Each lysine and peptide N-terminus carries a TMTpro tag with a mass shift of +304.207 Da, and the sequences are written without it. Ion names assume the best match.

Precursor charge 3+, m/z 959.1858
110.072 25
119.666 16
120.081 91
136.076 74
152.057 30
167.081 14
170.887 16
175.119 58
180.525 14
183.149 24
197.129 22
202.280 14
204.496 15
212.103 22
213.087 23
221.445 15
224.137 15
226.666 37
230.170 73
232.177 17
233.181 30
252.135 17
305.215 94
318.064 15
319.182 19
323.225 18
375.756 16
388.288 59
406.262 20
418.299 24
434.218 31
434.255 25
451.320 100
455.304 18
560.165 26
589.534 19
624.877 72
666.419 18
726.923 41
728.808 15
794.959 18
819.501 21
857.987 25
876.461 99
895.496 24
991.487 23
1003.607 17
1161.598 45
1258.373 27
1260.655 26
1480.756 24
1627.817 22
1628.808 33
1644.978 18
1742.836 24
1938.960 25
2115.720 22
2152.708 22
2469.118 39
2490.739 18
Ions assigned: 175.119 y1 +R | 434.218 y3 +QM | 876.461 y7 | 991.487 y8 +D | 1161.598 y10 +GI | 1260.655 y11 +V | 1480.756 y13 +GY | 1627.817 y14 +F | 1742.836 y15 +D | 1938.960 y17 +PV | 434.255 b1 +E | 624.877 b6++ | 726.923 b8++ +FG | 857.987 b10++ +YV | 406.262 a1 | 120.081 F immonium | 136.076 Y immonium | 305.215 whole tag | 1628.808 y14 iso1
Possible identities: {"EKAPVDFGYVGIDSILEQMR": "99%"}
PTMs: only the fixed ones | Elemental formula: C117[13C]14H209N27[15N]4O38S | Calculated mass: 2874.5447 Da | Mass error: -3.2 ppm | Intensity explained: 46% | Source protein: Septin-9 (SEPTIN9, Q9UHD8) | Organism: Homo sapiens | Measured neutral mass: 2874.536 Da | Peptide ends: one end was not made by the enzyme | Residues whose order the peaks leave open: K2-A3, P4-V5, G11-I12, S14-E17, Q18-M19

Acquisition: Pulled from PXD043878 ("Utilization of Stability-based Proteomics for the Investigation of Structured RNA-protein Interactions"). The sample was sourced from Homo sapiens. Recorded for this sample: strain: LNCaP; material: nuclear lysate. For digestion, trypsin was used. MS instrument: Orbitrap Exploris 480 | fragmentation: HCD.